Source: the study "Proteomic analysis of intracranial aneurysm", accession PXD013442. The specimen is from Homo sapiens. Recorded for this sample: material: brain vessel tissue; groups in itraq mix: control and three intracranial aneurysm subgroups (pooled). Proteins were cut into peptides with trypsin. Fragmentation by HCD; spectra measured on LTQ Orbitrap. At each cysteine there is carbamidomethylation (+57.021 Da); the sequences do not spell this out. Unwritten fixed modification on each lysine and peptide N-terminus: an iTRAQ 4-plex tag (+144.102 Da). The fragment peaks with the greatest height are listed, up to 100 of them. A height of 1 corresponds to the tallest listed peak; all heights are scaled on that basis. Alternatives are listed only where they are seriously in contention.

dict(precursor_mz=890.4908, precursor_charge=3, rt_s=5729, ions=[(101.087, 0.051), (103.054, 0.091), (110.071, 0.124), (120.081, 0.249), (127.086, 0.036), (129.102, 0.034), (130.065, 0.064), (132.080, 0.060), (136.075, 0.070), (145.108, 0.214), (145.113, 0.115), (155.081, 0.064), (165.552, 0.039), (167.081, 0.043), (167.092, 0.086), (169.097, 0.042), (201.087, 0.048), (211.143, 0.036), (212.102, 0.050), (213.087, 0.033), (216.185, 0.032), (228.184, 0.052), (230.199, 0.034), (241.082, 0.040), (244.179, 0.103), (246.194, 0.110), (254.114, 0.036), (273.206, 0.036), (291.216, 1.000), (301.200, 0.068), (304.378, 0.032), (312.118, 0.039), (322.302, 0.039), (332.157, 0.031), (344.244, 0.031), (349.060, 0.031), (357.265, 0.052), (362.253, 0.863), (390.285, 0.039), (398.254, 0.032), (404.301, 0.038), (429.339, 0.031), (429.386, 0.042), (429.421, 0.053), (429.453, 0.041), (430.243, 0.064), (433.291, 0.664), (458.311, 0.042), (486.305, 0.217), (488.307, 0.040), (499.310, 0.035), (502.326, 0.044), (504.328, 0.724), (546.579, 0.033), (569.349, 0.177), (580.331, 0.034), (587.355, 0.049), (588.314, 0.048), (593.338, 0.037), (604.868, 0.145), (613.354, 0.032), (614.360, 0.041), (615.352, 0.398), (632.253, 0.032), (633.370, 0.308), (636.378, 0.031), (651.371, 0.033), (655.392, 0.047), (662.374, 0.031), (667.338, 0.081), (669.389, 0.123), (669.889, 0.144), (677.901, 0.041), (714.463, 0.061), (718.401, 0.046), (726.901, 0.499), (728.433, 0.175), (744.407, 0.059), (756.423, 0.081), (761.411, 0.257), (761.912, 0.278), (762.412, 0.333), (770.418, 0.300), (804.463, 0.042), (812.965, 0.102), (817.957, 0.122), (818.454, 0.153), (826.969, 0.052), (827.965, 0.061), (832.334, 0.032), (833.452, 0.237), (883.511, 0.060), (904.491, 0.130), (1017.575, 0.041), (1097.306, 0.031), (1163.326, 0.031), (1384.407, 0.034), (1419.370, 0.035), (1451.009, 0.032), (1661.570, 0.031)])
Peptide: VLEELHKAEDSLLAAEEAAAK 99%
Modified residues: only the fixed ones | Elemental formula: C109[13C]9H197N28[15N]3O38 | Calculated mass: 2668.4649 Da | Error: -5.4 ppm | Backbone bonds with an ion: 19 of 20 | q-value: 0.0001 | From protein: Isoform 6 of Tropomyosin alpha-1 chain (TPM1, P09493-6) | Location: 60-80 | Species: Homo sapiens | Neutral mass: 2668.451 Da
Fragment annotation: {"110.07": "imm(H)", "201.09": "internal AE", "216.19": "a1", "244.18": "b1", "273.21": "y1-H2O", "291.22": "y1", "344.24": "y2-H2O", "357.27": "b2", "362.25": "y2", "433.29": "y3", "458.31": "a3", "486.31": "b3", "504.33": "y4", "569.35": "b7++", "587.36": "a4", "588.31": "internal KAED", "604.87": "b8++", "615.35": "b4", "633.37": "y5", "669.39": "b9++", "669.89": "b9++ 13C", "726.90": "b10++", "728.43": "b5", "744.41": "y6-H2O", "761.41": "b11-H2O++", "761.91": "b11-NH3++", "762.41": "y6", "770.42": "b11++", "817.96": "b12-H2O++", "818.45": "b12-NH3++", "826.97": "b12++", "833.45": "y7", "883.51": "b13++", "904.49": "y8", "1017.58": "y9"}